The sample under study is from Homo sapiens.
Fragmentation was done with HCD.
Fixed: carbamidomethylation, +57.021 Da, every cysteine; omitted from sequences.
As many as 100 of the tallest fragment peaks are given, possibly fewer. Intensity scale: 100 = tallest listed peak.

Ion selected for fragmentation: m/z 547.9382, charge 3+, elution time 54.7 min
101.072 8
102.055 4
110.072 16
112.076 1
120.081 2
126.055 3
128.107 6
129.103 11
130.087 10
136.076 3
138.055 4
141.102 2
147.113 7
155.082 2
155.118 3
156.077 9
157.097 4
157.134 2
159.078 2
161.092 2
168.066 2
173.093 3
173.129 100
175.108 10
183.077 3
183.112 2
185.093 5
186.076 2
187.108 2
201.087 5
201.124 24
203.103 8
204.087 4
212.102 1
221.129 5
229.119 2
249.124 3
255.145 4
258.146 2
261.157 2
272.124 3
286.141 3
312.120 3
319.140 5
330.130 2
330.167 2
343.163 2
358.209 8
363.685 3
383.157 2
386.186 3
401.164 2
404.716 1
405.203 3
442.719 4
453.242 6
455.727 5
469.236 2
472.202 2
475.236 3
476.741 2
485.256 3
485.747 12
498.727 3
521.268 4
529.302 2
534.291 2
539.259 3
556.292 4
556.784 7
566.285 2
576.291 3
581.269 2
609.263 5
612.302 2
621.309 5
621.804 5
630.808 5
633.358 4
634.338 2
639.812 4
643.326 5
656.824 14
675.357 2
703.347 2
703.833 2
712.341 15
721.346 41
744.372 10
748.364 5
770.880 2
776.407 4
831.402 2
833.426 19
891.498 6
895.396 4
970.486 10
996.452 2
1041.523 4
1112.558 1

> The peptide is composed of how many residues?
Number of residues: 15.

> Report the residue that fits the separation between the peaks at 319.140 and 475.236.
Taking the difference yields 156.096, in agreement with arginine (R), residue mass 156.101.

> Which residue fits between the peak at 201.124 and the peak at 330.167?
For a gap of 129.043, the match is glutamate (E), with residue mass 129.043.

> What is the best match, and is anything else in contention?
- TVEAEAAHGTVTRHY, secure

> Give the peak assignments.
173.129 -> a2, 721.346 -> y13^2, 201.124 -> b2, 833.426 -> y7, 110.072 -> immonium H, 712.341 -> y13-H2O^2, 656.824 -> y12^2, 485.747 -> y8^2, 970.486 -> y8, 556.784 -> y10^2, 201.087 -> int. EA, 621.309 -> y11^2, 319.140 -> y2, 1041.523 -> y9, 102.055 -> immonium E, 776.407 -> y6, 521.268 -> y9^2, 475.236 -> y3, 272.124 -> int. AEA, 312.120 -> int. EAE-H2O, 183.077 -> int. EA-H2O, 576.291 -> y4, 136.076 -> immonium Y, 173.093 -> int. EA-CO, 612.302 -> y11-H2O^2, 330.130 -> int. EAE, 770.880 -> y14^2, 476.741 -> y8-H2O^2, 675.357 -> y5, 229.119 -> int. VE, 183.112 -> b2-H2O, 330.167 -> b3, 343.163 -> int. AEAA, 258.146 -> int. GTV, 159.078 -> int. GT, 1112.558 -> y10

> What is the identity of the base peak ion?
m/z 173.129, ion a2, the first 2 residues (TV), charge 1+, minus CO.

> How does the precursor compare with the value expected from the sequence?
Referenced to the computed m/z of 547.9375, the error is +1.3 ppm.

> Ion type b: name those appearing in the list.
b2 and b3.